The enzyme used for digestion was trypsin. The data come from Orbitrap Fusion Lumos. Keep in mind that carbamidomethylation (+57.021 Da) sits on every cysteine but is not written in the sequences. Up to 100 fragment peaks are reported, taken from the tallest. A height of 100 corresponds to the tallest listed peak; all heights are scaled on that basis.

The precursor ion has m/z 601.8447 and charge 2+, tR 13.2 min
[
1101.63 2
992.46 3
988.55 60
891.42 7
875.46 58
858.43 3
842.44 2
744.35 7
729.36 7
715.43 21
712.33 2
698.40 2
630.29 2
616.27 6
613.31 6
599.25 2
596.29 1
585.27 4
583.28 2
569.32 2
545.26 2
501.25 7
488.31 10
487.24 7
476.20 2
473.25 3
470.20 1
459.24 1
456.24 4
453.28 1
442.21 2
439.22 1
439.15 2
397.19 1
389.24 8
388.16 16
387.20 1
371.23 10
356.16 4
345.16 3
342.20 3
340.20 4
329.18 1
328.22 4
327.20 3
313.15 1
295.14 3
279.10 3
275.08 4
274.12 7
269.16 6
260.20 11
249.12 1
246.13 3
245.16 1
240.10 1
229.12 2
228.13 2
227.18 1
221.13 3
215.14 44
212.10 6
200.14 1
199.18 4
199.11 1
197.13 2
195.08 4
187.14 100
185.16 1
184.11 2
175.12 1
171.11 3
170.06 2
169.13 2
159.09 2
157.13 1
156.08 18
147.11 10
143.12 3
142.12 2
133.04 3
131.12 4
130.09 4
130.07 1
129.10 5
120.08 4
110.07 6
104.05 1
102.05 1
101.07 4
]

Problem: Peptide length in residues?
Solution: Residue count: 10.

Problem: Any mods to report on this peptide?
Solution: No, none to report.

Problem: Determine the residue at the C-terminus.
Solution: Lysine (K)

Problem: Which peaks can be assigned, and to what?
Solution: y1 = 147.11, y2 = 260.20, y3 = 389.24, y4 = 488.31, y6 = 715.43, y7 = 875.46, y8 = 988.55, y9 = 1101.63, b2 = 215.14, b3 = 328.22, y1-H2O = 129.10, y1-NH3 = 130.09, y3-H2O = 371.23, y7-NH3 = 858.43, b2-H2O = 197.13, b5-NH3 = 585.27, a2 = 187.14, int(LL-CO) = 199.18, int(NL-CO) = 200.14, int(LL) = 227.18, int(NL) = 228.13, int(VE) = 229.12, int(LC-CO) = 246.13, int(LC) = 274.12, int(CN) = 275.08, int(NLV) = 327.20, int(LVE) = 342.20, int(LCN) = 388.16, int(NLVE) = 456.24, int(LLCN) = 501.25, immonium E = 102.05, immonium C(cam) = 133.04

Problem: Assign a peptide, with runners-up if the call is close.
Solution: {"TLLCNLVEIK": "high"}

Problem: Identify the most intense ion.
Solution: m/z 187.14 represents a2, namely the first 2 residues (TL), charge 1+, minus CO.